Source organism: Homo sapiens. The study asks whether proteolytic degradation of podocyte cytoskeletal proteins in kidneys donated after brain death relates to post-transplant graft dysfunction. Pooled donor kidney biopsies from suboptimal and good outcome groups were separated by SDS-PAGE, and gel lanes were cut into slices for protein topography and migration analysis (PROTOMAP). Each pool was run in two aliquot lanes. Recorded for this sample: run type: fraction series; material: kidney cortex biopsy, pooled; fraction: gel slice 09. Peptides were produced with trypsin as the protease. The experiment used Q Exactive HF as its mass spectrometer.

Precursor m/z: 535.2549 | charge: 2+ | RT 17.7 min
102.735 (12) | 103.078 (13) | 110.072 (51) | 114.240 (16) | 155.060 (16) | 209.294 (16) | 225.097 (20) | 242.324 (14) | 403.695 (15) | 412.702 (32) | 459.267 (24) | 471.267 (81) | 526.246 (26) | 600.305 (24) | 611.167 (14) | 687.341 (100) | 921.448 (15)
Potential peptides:
1) TGSHSEPQAR (probable)
Modified residues: none
Molecular formula: C42H68N16O17
Theoretical neutral mass: 1068.4948 Da
Precursor mass error: +0.4 ppm
Bonds covered: 4 of 9
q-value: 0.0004
From protein: Constitutive coactivator of PPAR-gamma-like protein 1 (FAM120A, Q9NZB2)
Position in protein: 485-494
Protein's organism: Homo sapiens
Order taken from the database: T1-S3, P7-R10
Matched peaks:
  110.072 imm H
  225.097 SH internal
  403.695 y7-H2O++
  412.702 y7++
  471.267 y4+
  526.246 prec-H2O++
  600.305 y5+
  687.341 y6+